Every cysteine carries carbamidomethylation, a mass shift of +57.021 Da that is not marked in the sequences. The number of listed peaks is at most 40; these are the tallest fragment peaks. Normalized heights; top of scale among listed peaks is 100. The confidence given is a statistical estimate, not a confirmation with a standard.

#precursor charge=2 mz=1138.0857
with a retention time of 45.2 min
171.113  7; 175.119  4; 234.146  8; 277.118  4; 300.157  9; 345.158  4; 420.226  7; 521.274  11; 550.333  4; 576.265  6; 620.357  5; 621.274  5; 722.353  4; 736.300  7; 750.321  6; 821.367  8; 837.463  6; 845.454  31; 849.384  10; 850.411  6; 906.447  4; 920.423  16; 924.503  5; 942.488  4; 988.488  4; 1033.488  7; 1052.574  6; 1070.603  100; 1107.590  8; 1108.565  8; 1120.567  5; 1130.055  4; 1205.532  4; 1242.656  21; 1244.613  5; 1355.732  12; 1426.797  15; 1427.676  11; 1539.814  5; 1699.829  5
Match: AVEFECLALGDPKPQVTWSK, secure
Modifications: only the fixed ones
Chemical formula: C103H159N25O31S
Calculated mass: 2274.1355 Da
Precursor mass error: +9.4 ppm
Explained intensity: 64%
Peptide ends: one end was not made by the enzyme
Residues whose order the peaks leave open: A1-V2, F4-E5, G10-D11, P12-K13, P14-V16, S19-K20
Peak identities: [(234.146, "y2"), (420.226, "y3"), (521.274, "y4"), (845.454, "y7"), (1070.603, "y9"), (1242.656, "y11"), (1355.732, "y12"), (171.113, "b2"), (300.157, "b3"), (576.265, "b5"), (736.300, "b6"), (849.384, "b7"), (920.423, "b8"), (277.118, "internal-EF"), (345.158, "internal-CLA"), (550.333, "internal-PKPQV")]

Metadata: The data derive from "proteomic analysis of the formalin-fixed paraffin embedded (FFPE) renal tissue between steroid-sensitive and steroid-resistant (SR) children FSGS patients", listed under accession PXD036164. Organism of origin: Homo sapiens. Experimental condition: material: kidney biopsy, formalin-fixed paraffin-embedded; clinical group: focal segmental glomerulosclerosis (children). Proteins were digested with trypsin. The fragmentation method was HCD, and the measurements were made on Q Exactive HF.